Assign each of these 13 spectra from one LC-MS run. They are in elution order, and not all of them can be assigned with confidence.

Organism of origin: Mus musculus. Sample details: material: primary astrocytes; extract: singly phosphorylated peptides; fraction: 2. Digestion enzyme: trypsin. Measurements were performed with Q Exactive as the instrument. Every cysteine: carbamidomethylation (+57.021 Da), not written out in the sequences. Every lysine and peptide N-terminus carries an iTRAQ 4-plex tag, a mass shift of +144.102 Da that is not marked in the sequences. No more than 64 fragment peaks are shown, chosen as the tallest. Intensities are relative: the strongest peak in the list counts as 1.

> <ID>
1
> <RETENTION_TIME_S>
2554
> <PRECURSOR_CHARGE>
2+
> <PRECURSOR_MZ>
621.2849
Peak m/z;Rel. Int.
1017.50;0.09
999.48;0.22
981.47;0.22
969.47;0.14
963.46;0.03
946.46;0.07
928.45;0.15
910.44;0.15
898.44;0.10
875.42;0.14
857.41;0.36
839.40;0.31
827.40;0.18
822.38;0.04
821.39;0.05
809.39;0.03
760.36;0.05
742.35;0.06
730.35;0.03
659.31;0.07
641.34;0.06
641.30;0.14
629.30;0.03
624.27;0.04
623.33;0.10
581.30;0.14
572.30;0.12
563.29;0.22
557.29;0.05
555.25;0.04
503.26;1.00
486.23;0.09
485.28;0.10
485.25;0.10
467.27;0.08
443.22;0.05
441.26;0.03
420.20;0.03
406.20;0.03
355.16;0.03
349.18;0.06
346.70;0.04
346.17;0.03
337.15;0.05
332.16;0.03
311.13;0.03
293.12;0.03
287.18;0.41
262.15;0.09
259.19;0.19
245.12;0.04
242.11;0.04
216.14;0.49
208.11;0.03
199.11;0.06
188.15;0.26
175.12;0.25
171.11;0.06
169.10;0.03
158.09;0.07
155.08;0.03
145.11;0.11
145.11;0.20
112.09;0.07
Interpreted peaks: y1+ +R (175.12), y2+ +S (262.15), y3+ +S (349.18), y4+ +G (406.20), y5+ +P (503.26), b1+ +A (216.14), b2+ +A (287.18), b4+ +PT (485.28), y1-NH3+ (158.09), y2-NH3+ (245.12), y3-NH3+ (332.16), y5-H2O+ (485.25), y5-NH3+ (486.23), y7-H3PO4+ (659.31), y8-H3PO4+ (760.36), y9-H3PO4+ (857.41), y10-H3PO4+ (928.45), b4-H2O+ (467.27), b6-H3PO4+ (641.34), b10-H3PO4+ (969.47), a1+ (188.15), a2+ (259.19), p-H3PO4++ (572.30), int PG (155.08), int AP (169.10), int PT-CO (171.11), int PT (199.11), int PGS (242.11), R-NH3 immonium (112.09), cleaved tag (145.11)
First choice: AAPTSS[+79.9663]PGSSR
ID confidence: 0.85
Competing matches: AAPTS[+79.9663]SPGSSR - 0.15

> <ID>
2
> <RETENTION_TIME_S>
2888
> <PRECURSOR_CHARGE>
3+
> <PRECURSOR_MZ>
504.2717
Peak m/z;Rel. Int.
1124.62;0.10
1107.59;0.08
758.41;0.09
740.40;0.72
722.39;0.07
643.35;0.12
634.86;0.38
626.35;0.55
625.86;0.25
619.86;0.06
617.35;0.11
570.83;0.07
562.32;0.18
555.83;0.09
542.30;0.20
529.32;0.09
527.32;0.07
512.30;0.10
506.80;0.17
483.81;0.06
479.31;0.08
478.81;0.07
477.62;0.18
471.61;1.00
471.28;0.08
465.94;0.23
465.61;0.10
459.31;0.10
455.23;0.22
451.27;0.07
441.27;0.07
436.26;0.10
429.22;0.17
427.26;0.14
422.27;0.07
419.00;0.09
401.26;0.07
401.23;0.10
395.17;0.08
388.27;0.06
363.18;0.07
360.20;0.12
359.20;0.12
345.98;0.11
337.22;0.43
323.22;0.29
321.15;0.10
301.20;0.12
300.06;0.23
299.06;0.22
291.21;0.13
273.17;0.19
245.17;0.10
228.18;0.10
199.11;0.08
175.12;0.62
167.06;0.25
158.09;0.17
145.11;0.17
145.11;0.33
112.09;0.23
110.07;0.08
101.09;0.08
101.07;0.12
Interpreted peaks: y1+ +R (175.12), y3+ +GQ (360.20), b1+ +Q (273.17), b2+ +Q (401.23), b3++ +K (337.22), b5++ +PT (436.26), y1-NH3+ (158.09), y4-H3PO4+ (429.22), y5-H3PO4+ (542.30), y6-H3PO4+ (643.35), y7-H3PO4+ (740.40), y8-H3PO4++ (506.80), y9-H3PO4++ (570.83), b5-H2O++ (427.26), b6-H2O++ (483.81), b7-H3PO4++ (527.32), b8-H3PO4++ (555.83), b9-H3PO4++ (619.86), a1+ (245.17), p-H3PO4+++ (471.61), int PT (199.11), int QK (401.26), Q immonium (101.07), R-NH3 immonium (112.09), cleaved tag (145.11)
First choice: QQKPTLS[+79.9663]GQR
ID confidence: 0.98

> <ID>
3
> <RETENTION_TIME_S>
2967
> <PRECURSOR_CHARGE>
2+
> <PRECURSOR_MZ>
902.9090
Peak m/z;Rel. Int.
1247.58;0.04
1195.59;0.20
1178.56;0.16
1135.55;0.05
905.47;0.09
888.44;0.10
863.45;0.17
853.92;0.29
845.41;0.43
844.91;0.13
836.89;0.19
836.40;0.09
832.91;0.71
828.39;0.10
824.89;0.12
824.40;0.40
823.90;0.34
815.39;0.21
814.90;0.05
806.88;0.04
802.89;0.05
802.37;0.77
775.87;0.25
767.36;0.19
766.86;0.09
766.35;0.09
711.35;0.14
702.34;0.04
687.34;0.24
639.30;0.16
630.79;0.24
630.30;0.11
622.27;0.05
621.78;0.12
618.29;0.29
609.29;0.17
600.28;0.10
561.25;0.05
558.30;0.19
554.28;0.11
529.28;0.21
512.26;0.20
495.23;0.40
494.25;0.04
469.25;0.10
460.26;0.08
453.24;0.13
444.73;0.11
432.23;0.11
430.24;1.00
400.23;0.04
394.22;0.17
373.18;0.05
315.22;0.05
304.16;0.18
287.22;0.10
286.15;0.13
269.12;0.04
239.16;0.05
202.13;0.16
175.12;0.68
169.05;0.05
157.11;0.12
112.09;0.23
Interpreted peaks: y1+ +R (175.12), y2+ +E (304.16), y3+ +R (460.26), b1+ +G (202.13), b2+ +L (315.22), b3+ +D (430.24), b4+ +Q (558.30), b5+ +E (687.34), b6+ +D (802.37), b9+ +YGR (1178.56), y1-H2O+ (157.11), y2-H2O+ (286.15), y4-H3PO4+ (529.28), y7-H3PO4+ (905.47), y7-H3PO4++ (453.24), y10-H3PO4++ (639.30), b10-H3PO4+ (1247.58), b11-H3PO4++ (702.34), b12-H3PO4++ (766.86), a2+ (287.22), p-H3PO4++ (853.92), R-NH3 immonium (112.09)
First choice: GLDQEDYGRS[+79.9663]RER
ID confidence: 0.99

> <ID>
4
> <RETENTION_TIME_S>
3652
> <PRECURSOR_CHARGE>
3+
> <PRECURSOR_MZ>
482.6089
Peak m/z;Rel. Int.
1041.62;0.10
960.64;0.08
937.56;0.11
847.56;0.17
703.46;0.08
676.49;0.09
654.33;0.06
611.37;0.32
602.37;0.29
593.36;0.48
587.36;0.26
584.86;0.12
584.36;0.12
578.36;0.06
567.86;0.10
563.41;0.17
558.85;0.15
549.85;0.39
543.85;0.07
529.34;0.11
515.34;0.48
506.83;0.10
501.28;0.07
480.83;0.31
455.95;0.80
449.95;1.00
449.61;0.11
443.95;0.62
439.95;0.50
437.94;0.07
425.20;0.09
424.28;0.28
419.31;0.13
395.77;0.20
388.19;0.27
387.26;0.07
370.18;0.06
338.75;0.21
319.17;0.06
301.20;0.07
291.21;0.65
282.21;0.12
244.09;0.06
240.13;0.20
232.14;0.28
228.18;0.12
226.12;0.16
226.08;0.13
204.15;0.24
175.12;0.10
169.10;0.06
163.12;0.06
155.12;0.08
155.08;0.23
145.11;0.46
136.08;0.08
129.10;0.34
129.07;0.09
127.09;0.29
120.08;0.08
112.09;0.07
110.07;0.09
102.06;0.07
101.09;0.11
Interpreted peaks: y1+ +K (291.21), y2+ +K (563.41), y2++ (282.21), y3+ +L (676.49), y3++ (338.75), y4++ +N (395.77), y5+ +G (847.56), y5++ (424.28), y6+ +L (960.64), y6++ (480.83), b1+ +S (232.14), b2+ +S (319.17), y4-NH3++ (387.26), y7-H3PO4++ (515.34), y8-H3PO4++ (558.85), b3-H3PO4+ (388.19), b4-H3PO4+ (501.28), a1+ (204.15), p-H3PO4+++ (449.95), cleaved tag (145.11)
First choice: SSS[+79.9663]LGNLKK
ID confidence: 0.98

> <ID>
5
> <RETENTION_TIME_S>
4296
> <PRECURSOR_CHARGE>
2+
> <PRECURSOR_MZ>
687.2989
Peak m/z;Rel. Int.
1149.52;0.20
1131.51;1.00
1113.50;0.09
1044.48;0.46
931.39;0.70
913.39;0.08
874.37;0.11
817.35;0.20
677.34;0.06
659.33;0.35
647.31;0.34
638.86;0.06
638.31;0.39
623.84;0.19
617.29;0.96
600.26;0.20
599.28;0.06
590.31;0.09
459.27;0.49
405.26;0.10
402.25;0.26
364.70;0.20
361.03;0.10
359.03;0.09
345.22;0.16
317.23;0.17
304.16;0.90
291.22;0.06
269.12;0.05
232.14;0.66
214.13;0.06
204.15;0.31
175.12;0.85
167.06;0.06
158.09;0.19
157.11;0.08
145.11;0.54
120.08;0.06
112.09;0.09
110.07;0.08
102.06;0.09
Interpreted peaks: y1+ +R (175.12), y2+ +E (304.16), y5+ +PSE (617.29), b1+ +S (232.14), b2+ +L (345.22), b3+ +G (402.25), b4+ +G (459.27), b5+ +M (590.31), y1-H2O+ (157.11), y1-NH3+ (158.09), y5-H2O+ (599.28), y5-NH3+ (600.26), y7-H3PO4+ (817.35), y8-H3PO4+ (874.37), y9-H3PO4+ (931.39), y10-H3PO4+ (1044.48), b6-H3PO4+ (659.33), a1+ (204.15), a2+ (317.23), p-H3PO4++ (638.31), E immonium (102.06), R-NH3 immonium (112.09), cleaved tag (145.11)
First choice: SLGGMS[+79.9663]PSEER
ID confidence: 0.98

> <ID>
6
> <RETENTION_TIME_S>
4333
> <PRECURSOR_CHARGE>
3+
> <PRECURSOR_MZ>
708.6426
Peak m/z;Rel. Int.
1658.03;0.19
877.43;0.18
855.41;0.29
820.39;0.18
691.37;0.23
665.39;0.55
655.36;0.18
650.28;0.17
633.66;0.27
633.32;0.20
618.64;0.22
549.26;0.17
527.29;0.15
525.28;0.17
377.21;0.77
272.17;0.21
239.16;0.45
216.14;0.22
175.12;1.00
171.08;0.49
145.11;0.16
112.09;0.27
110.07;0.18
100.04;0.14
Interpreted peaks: y1+ +R (175.12), y3+ +TT (377.21), y5+ +GD (549.26), y7+ +RD (820.39), b1+ +A (216.14), b4-CH4SO+ (527.29), b5-CH4SO+ (655.36), R-NH3 immonium (112.09)
First choice: AM[+15.9949]LDQLM[+15.9949]GTS[+79.9663]RDGDTTR
ID confidence: 0.65
Competing matches: AM[+15.9949]LDQLM[+15.9949]GT[+79.9663]SRDGDTTR - 0.25

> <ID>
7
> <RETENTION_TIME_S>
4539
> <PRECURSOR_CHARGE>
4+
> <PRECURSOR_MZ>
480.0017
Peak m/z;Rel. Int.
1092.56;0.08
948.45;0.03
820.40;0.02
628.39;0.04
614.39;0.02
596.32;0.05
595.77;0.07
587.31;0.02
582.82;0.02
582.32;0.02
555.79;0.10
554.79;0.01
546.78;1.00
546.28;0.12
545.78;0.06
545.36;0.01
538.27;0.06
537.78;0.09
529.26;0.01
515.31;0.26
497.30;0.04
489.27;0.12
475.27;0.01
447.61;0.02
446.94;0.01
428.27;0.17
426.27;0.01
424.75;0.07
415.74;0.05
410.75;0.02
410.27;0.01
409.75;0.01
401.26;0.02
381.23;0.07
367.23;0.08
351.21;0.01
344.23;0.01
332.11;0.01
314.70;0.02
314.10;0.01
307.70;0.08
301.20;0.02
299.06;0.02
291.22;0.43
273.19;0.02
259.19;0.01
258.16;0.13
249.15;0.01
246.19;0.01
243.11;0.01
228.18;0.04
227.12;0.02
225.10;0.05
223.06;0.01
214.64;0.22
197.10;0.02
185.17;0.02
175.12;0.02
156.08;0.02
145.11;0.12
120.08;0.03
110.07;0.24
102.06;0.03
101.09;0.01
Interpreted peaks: y1+ +K (291.22), y2+ +H (428.27), y2++ (214.64), y3+ +S (515.31), y3++ (258.16), y4+ +I (628.39), y4++ (314.70), b2+ +QK (545.36), b2++ (273.19), b7++ (595.77), y2-H2O+ (410.27), y3-H2O+ (497.30), y3-H2O++ (249.15), b3-H3PO4+ (614.39), b3-H3PO4++ (307.70), b4-H3PO4++ (381.23), b5-H3PO4++ (424.75), b6-H3PO4++ (489.27), b6-H2O++ (529.26), b7-H3PO4+ (1092.56), b7-H3PO4++ (546.78), b8-H3PO4++ (596.32), int SH-CO (197.10), int SH (225.10), int SED-H2O (314.10), int SED (332.11), E immonium (102.06), H immonium (110.07), F immonium (120.08), cleaved tag (145.11)
First choice: QKS[+79.9663]FSEDVISHK
ID confidence: 0.98

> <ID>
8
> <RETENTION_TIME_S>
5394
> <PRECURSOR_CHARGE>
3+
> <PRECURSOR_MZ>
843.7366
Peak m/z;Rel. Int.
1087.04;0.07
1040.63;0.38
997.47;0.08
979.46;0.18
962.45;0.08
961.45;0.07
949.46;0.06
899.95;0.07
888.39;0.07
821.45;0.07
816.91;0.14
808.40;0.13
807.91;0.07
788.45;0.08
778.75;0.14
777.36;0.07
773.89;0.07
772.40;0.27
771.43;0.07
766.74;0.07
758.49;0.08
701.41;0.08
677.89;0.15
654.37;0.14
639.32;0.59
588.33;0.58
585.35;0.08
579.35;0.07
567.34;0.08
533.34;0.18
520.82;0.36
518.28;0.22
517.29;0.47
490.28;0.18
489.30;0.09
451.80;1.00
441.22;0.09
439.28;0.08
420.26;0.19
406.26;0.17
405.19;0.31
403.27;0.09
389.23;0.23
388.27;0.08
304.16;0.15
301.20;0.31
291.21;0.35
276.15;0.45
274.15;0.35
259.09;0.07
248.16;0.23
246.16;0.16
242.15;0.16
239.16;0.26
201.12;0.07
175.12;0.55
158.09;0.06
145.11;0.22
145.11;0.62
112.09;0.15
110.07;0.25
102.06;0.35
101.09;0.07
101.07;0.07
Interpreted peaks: y1+ +R (175.12), y2+ +E (304.16), y3+ +H (441.22), y5+ +PT (639.32), b1+ +M (276.15), b2+ +L (389.23), b3+ +Q (517.29), b4+ +A (588.33), b5+ +I (701.41), b6+ +S (788.45), b8++ +PK (579.35), y1-NH3+ (158.09), y9-H3PO4+ (979.46), b10-H3PO4++ (677.89), a1+ (248.16), a3+ (489.30), int SPKQ (585.35), Q immonium (101.07), E immonium (102.06), H immonium (110.07), R-NH3 immonium (112.09), cleaved tag (145.11)
First choice: MLQAISPKQS[+79.9663]PSSS[+79.9663]PTHER
ID confidence: 0.75
Competing matches: MLQAISPKQS[+79.9663]PS[+79.9663]SSPTHER - 0.10; MLQAISPKQS[+79.9663]PSS[+79.9663]SPTHER - 0.10

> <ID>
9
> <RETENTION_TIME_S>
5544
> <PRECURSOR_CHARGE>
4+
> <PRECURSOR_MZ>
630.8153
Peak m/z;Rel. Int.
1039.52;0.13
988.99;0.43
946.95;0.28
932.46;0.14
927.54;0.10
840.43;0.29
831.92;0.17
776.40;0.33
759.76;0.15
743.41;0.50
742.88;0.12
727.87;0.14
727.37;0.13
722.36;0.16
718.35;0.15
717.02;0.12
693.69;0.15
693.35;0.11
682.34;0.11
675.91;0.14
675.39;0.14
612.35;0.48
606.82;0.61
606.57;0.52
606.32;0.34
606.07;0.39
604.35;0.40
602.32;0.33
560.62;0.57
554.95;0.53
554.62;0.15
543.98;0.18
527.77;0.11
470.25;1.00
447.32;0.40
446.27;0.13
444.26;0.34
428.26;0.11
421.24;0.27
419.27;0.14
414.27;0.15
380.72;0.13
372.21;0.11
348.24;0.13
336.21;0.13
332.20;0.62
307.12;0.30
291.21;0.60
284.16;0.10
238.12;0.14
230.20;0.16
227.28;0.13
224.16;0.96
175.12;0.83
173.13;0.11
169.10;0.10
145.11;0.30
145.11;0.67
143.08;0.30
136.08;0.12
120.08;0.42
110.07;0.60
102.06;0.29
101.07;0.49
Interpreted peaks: y1+ +R (175.12), y2+ +K (447.32), y2++ (224.16), y4++ +SE (332.20), y6++ +FE (470.25), y7++ +D (527.77), y11++ (776.40), y12++ +Q (840.43), y12+++ (560.62), b3+ +LST (446.27), y10-NH3++ (718.35), y12-NH3++ (831.92), y14-H3PO4++ (932.46), y15-H3PO4++ (988.99), y16-H3PO4++ (1039.52), b3-H2O+ (428.26), b6-H3PO4+ (743.41), a1+ (230.20), p-H3PO4++++ (606.32), Q immonium (101.07), E immonium (102.06), F immonium (120.08), cleaved tag (145.11), p-H3PO4++++ M+1 (606.57), p-H3PO4++++ M+2 (606.82)
First choice: LSTLS[+79.9663]DQVNQRDFESEKR
ID confidence: 0.98

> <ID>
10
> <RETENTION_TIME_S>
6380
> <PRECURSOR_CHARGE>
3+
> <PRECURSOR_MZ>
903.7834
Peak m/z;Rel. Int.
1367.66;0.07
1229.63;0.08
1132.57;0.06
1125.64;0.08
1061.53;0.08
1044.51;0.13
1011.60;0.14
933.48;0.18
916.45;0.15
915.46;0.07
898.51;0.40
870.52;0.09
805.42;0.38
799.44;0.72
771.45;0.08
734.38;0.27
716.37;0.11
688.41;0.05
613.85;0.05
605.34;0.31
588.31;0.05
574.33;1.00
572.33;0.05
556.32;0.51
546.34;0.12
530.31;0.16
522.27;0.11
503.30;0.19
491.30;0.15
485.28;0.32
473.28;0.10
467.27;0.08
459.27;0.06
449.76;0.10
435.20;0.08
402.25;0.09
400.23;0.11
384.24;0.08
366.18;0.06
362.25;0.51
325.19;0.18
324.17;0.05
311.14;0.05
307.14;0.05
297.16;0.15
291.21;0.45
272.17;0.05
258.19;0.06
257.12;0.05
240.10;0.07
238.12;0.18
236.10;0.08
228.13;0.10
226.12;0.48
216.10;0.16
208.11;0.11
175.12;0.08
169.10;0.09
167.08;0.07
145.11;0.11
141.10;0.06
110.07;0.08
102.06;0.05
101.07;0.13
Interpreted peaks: y1+ +K (291.21), y2+ +A (362.25), y3+ +E (491.30), y4+ +N (605.34), y5+ +E (734.38), y6+ +A (805.42), y7+ +Q (933.48), y8+ +Q (1061.53), y9+ +A (1132.57), y10+ +P (1229.63), b1+ +L (258.19), b3+ +GS (402.25), b4+ +T (503.30), b5+ +A (574.33), b7+ +PQ (799.44), b8+ +V (898.51), b9+ +L (1011.60), b10+ +N (1125.64), y3-H2O+ (473.28), y4-NH3+ (588.31), y5-H2O+ (716.37), y7-H2O+ (915.46), y7-NH3+ (916.45), y8-NH3+ (1044.51), y8-H2O++ (522.27), b3-H2O+ (384.24), b4-H2O+ (485.28), b5-H2O+ (556.32), a5+ (546.34), a7+ (771.45), a8+ (870.52), int AP-CO (141.10), int AP (169.10), int NT (216.10), int PQ (226.12), int QV (228.13), int QQ (257.12), int APQ (297.16), int PQV (325.19), Q immonium (101.07), E immonium (102.06), cleaved tag (145.11)
First choice: LGSTAPQVLNTSS[+79.9663]PAQQAENEAK
ID confidence: 0.80
Competing matches: LGSTAPQVLNTS[+79.9663]SPAQQAENEAK - 0.15

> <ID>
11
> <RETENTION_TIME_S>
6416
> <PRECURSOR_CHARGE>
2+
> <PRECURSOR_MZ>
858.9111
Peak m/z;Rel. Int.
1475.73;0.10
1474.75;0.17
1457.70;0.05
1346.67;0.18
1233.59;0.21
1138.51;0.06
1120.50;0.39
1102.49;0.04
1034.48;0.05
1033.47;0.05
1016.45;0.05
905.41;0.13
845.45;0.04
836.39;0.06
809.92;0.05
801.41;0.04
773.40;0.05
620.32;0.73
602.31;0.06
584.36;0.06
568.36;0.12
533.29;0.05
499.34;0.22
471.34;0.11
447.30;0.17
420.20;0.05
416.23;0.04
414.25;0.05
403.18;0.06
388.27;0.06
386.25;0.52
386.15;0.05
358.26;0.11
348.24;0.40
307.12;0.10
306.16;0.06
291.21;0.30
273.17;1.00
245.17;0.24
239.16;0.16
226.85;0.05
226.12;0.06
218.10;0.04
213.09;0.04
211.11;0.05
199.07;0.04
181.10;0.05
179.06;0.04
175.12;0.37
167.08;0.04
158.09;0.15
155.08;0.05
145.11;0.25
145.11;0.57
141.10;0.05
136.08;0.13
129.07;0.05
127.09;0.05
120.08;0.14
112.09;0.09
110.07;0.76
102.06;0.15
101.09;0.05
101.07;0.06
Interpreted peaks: y1+ +R (175.12), y2+ +M (306.16), y3+ +N (420.20), y4+ +L (533.29), y5+ +S (620.32), y7+ +TD (836.39), b1+ +Q (273.17), b2+ +I (386.25), b3+ +L (499.34), y1-NH3+ (158.09), y3-NH3+ (403.18), y5-H2O+ (602.31), y8-H3PO4+ (905.41), y9-H3PO4+ (1033.47), y10-H3PO4+ (1120.50), y11-H3PO4+ (1233.59), y12-H3PO4+ (1346.67), b4-H2O+ (568.36), a1+ (245.17), a2+ (358.26), a3+ (471.34), p-H3PO4++ (809.92), Q immonium (101.07), R-NH3 immonium (112.09), cleaved tag (145.11), y9-H3PO4+ M+1 (1034.48)
First choice: QILSQS[+79.9663]TDSLNMR
ID confidence: 0.90
Competing matches: QILS[+79.9663]QSTDSLNMR - 0.10

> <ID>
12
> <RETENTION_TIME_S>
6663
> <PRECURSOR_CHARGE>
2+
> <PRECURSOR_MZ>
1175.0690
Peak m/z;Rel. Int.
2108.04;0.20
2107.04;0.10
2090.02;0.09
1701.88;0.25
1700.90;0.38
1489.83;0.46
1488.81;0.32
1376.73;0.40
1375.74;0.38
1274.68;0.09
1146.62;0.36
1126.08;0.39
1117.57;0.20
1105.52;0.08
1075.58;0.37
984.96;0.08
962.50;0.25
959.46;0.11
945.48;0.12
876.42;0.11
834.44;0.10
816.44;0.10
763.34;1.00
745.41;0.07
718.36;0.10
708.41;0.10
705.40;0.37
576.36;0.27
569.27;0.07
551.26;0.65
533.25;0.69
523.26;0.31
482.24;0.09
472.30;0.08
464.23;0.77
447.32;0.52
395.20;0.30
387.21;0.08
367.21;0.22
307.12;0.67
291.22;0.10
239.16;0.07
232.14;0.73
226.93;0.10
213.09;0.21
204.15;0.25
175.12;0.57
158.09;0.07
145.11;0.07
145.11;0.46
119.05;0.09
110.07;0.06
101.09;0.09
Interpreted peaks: y1+ +R (175.12), y2+ +K (447.32), y3+ +E (576.36), y4+ +E (705.40), y5+ +E (834.44), y6+ +Q (962.50), y7+ +L (1075.58), y8+ +A (1146.62), y9+ +Q (1274.68), y11+ +IT (1488.81), y13+ +PD (1700.90), b1+ +S (232.14), b2+ +Y (395.20), b3+ +S (482.24), y1-NH3+ (158.09), y5-H2O+ (816.44), y6-NH3+ (945.48), b3-H2O+ (464.23), b4-H3PO4+ (551.26), b6-H3PO4+ (763.34), b7-H3PO4+ (876.42), a1+ (204.15), a2+ (367.21), p-H3PO4++ (1126.08), int PD (213.09), cleaved tag (145.11)
First choice: SYSS[+79.9663]PDITQALQEEEKR
ID confidence: 0.98

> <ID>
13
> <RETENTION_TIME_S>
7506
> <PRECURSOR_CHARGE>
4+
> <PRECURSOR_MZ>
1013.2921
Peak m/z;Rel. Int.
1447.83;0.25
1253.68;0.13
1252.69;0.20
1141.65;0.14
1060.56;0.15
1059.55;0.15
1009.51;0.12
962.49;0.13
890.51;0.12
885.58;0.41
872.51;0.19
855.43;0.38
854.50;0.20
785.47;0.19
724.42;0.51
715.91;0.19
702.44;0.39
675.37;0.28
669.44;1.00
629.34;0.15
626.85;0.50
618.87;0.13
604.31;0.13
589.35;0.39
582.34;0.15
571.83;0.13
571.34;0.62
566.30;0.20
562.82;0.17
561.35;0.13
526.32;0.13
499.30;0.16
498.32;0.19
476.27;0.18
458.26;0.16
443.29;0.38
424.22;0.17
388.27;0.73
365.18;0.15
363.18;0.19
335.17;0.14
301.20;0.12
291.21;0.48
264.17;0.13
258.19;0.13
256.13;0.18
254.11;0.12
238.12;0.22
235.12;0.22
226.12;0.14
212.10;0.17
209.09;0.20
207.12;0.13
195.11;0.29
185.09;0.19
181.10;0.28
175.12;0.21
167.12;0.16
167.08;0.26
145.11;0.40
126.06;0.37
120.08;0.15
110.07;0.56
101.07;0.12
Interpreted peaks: y1+ +K (291.21), y2+ +P (388.27), y5+ +PKQ (885.58), y5++ (443.29), b1+ +L (258.19), b3+ +MS (476.27), b4+ +L (589.35), b5+ +L (702.44), b7+ +TS (890.51), b9++ +PH (562.82), b10+ +Q (1252.69), b10++ (626.85), b11++ +P (675.37), y3-H2O+ (498.32), y3-NH3+ (499.30), y9-H3PO4++ (618.87), y11-H3PO4+ (1447.83), y11-H3PO4++ (724.42), y23-H3PO4++ (1253.68), b3-H2O+ (458.26), b4-H2O+ (571.34), b6-H2O+ (785.47), b7-H2O+ (872.51), a4+ (561.35), int SP-H2O (167.08), int PP-CO (167.12), int SP (185.09), int PP (195.11), int PH-CO (207.12), int PN (212.10), int QP (226.12), int PH (235.12), int PAS-H2O (238.12), int PAS (256.13), int PHQ (363.18), int PPASA (424.22), Q immonium (101.07), H immonium (110.07), cleaved tag (145.11)
First choice: LMSLLTSPHQPPPPPPASASPSAVPNGPQS[+79.9663]PKQPK
ID confidence: 0.90